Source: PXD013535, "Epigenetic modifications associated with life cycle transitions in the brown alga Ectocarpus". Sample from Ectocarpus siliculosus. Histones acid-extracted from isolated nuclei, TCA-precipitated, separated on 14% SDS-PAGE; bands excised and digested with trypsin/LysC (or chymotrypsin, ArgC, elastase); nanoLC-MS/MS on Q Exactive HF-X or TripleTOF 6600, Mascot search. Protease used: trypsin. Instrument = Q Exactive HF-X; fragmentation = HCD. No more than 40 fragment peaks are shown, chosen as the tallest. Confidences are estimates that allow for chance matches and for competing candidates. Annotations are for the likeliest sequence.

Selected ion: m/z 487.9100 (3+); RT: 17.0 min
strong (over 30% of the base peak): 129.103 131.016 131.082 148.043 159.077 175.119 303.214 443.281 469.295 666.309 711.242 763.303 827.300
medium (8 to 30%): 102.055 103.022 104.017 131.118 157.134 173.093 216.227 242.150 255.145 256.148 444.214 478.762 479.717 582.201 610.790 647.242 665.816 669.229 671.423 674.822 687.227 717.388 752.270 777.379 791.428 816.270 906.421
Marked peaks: 175.119 y1; 303.214 y2; 777.379 y6; 906.421 y7; 610.790 y10(2+); 674.822 y11(2+); 242.150 b2; 665.816 y11-H2O(2+); 666.309 y11-NH3(2+); 102.055 immonium E
Peptide call: LQDAKETEEDKR
Posterior probability: 99%
Modified residues: none; Error: -1.7 ppm; Share of listed intensity explained: 21%; Protein: PDZ domain-containing protein (Esi_0082_0088, D8LTE7)